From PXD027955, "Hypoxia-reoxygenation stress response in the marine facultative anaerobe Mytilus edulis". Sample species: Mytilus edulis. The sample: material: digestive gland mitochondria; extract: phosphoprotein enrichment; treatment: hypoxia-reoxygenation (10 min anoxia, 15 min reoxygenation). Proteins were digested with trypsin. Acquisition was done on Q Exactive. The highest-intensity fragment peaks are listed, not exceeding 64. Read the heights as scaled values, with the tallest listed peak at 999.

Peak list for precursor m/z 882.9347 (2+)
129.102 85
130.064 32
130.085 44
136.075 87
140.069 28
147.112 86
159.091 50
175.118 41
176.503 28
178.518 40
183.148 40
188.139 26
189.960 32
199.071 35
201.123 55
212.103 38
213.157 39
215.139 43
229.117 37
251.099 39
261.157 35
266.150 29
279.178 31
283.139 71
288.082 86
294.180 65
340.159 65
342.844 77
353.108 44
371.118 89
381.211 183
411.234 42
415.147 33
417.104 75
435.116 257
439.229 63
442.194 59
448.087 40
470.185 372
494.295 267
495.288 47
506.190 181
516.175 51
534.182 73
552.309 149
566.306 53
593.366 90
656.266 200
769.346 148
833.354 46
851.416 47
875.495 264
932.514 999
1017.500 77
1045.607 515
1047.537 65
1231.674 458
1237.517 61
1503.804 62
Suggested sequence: M[Oxidation]N[Deamidated]GDVWLGPNAVLSFK
How sure: 0.98
Next best: none
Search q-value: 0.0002
Protein: L-2-hydroxyglutarate dehydrogenase, mitochondrial (MEDL_41068, A0A8S3TBA5)
Precursor neutral mass: 1763.855 Da
Residues whose order the peaks leave open: M1-D4, P9-A11
Fragment ions:
y1-H2O 129.102
y1-NH3 130.085
y1 147.112
immonium W 159.091
b2-CH4SO 199.071
int(LS) 201.123
int(PN) 212.103
int(VL) 213.157
int(PNA) 283.139
int(N[Deamidated]GD) 288.082
y2 294.180
int(GPNA) 340.159
b4-CH4SO 371.118
y3 381.211
b4-H2O 417.104
b4 435.116
b5-CH4SO 470.185
y4 494.295
int(PNAVL) 495.288
a5 506.190
b5-H2O 516.175
b5 534.182
y5 593.366
b6-CH4SO 656.266
b7-CH4SO 769.346
b7 833.354
y8 875.495
y9 932.514
y10 1045.607
y11 1231.674